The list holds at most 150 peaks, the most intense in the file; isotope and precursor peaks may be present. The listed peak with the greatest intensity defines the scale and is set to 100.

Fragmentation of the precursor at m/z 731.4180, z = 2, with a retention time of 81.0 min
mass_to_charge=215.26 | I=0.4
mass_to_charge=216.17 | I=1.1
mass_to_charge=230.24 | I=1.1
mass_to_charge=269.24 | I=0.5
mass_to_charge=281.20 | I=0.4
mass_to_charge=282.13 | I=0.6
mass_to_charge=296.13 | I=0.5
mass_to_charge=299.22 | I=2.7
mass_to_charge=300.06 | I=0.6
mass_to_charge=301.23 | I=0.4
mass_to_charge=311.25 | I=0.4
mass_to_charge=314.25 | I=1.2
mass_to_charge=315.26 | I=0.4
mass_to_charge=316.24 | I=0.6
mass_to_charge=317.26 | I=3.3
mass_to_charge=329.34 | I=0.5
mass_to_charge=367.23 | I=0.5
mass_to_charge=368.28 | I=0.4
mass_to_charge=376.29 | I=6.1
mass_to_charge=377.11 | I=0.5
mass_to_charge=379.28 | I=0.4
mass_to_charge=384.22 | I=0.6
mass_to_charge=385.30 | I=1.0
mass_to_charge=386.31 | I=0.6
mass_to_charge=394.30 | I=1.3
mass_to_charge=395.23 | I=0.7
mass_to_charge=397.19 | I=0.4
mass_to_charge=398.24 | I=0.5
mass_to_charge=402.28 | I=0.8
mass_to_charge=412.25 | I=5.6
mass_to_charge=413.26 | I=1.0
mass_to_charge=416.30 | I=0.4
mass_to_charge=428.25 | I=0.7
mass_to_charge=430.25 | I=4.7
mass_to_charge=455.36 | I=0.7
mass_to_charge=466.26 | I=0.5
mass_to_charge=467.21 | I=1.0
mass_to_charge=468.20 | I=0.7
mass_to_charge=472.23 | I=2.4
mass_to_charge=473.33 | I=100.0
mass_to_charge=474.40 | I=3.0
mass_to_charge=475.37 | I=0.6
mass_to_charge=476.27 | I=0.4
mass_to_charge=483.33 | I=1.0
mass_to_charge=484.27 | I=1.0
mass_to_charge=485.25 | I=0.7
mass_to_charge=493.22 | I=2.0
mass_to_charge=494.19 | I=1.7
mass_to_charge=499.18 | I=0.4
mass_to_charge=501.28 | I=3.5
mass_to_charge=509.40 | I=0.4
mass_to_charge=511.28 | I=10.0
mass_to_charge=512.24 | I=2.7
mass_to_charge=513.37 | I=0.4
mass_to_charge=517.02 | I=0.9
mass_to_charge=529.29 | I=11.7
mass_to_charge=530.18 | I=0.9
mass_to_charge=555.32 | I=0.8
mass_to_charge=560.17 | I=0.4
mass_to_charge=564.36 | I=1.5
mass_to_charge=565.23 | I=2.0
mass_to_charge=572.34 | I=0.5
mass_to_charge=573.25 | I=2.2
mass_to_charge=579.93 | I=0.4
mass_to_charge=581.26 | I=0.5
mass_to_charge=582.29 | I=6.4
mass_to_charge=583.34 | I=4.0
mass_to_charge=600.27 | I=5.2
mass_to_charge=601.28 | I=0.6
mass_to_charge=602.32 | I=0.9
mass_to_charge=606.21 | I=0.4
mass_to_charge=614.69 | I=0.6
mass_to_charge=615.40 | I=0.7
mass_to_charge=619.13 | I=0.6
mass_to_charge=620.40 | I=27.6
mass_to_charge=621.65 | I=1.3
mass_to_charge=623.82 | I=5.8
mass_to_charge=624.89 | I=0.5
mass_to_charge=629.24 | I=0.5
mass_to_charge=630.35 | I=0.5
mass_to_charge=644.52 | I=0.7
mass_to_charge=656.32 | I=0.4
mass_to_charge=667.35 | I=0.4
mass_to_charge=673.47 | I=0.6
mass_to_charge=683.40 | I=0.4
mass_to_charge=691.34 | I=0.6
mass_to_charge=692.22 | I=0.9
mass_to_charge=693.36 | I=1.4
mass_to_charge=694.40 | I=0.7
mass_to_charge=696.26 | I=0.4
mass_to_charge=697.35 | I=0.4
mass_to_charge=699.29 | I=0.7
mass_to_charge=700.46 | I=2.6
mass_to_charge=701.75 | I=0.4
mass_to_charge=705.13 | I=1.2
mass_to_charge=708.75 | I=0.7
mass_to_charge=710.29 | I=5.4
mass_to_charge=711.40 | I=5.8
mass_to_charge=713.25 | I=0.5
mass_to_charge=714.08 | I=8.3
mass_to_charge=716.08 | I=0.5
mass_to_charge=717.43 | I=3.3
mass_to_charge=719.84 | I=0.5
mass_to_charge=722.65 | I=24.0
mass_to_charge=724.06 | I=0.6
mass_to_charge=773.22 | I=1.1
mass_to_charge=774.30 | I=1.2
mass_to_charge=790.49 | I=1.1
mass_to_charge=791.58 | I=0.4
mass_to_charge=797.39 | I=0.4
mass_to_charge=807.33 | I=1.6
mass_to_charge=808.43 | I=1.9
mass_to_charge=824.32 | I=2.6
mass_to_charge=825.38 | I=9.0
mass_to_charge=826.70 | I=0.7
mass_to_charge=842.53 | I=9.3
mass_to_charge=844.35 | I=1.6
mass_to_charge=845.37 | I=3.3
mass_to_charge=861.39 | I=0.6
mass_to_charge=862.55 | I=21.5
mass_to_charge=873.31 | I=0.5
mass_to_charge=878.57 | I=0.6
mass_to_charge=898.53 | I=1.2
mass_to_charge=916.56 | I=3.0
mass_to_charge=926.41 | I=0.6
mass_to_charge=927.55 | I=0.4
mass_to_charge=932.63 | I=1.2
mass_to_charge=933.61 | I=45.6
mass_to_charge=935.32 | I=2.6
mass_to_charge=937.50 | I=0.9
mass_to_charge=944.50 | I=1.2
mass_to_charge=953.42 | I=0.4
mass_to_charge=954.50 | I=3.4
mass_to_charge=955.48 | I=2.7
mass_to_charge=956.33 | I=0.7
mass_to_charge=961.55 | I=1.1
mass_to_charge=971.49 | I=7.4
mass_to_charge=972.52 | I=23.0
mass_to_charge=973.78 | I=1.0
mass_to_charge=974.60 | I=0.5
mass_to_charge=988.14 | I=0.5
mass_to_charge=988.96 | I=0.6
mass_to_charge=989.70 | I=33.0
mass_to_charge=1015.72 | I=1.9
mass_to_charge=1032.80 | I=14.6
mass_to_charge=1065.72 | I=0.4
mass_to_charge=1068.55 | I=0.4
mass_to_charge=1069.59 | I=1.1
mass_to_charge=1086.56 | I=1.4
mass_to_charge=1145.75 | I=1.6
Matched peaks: 376.29 y1 +K(tmt) | 473.33 y2 +P | 620.40 y3 +F | 862.55 y5 +QN | 933.61 y6 +A | 1032.80 y7 +V | 623.82 y9^2+ +TL | 317.26 b3 +TNT | 430.25 b4 +L | 529.29 b5 +V | 600.27 b6 +A | 842.53 b8 +QN | 989.70 b9 +F | 717.43 y4-17 | 916.56 y6-17 | 299.22 b3-18 | 412.25 b4-18 | 511.28 b5-18 | 582.29 b6-18 | 711.40 b7-17 | 825.38 b8-17 | 971.49 b9-18 | 972.52 b9-17 | 501.28 a5 | 700.46 a7 | 722.65 precursor-18^2+ | 377.11 y1 13C | 474.40 y2 13C | 530.18 b5 13C | 601.28 b6 13C
Assignment: TNTLVAQNFPK(tmt) (prob. 99%)
Mods: a TMT 6/10/11-plex tag on K11
Calculated mass: 1460.8190 Da
Explained intensity: 77%
Bond coverage: 8 of 10
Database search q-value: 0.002
From protein: Membrane carrier 4 (PAPYR_9238, M4QWA2)
Residues: 163-173
Organism: Paratrimastix pyriformis
Precursor neutral mass: 1460.821 Da

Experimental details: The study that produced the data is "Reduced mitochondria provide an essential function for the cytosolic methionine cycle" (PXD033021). Source organism: Paratrimastix pyriformis. Sample details: material: cells; tmt channels: differential centrifugation subcellular fractions (LOPIT). The peptides result from digestion with trypsin. Instrument and fragmentation method: Orbitrap Fusion, CID. MS2 resolution: low (0.5 m/z tolerance).